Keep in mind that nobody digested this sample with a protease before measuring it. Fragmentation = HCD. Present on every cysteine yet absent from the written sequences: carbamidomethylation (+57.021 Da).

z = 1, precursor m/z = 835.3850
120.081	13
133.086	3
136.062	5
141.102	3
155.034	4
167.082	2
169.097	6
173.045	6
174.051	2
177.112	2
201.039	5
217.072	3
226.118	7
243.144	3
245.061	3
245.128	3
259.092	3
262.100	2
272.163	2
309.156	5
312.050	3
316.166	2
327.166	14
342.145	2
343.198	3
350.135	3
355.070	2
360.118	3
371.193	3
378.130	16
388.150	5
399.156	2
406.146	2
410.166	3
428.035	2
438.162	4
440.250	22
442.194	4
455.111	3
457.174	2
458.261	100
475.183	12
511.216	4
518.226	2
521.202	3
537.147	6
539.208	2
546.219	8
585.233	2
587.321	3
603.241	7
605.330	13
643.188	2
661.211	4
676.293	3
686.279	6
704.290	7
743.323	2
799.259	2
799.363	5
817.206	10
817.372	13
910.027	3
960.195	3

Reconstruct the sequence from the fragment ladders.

The precursor has m/z 835.3850 and charge 1+, which gives a neutral mass of 834.378 Da.

b ladder as read from the N-terminus, with a proton (1.007) as the base:
b ion 378.130: +377.123 = an unresolved gap
b ion 475.183: +97.053 = P
b ion 546.219: +71.036 = A
b ion 603.241: +57.022 = G
b ion 704.290: +101.049 = T
Subtracting water and the last b ion from MH+: 113.08 = L/I

What the steps support is <gap 377.123>PAGTL; they leave the rest open. Any L could be I.

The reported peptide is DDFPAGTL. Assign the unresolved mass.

DDF weighs 377.122, for the gap of 377.123.
The peptide's calculated mass is 834.376 Da.

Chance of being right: 0.99
Peak assignments:
imm(F) 120.081
internal-PA-28 141.102
internal-PA 169.097
internal-PAG 226.118
internal-FP 245.128
y3-18 272.163
internal-FPA 316.166
internal-PAGT 327.166
y4-18 343.198
a3 350.135
b3 378.130
y5-18 440.250
b4-18 457.174
y5 458.261
b4 475.183
a5 518.226
b5 546.219
b6-18 585.233
y6-18 587.321
b6 603.241
y6 605.330
a7 676.293
b7-18 686.279
b7 704.290
p-18 817.372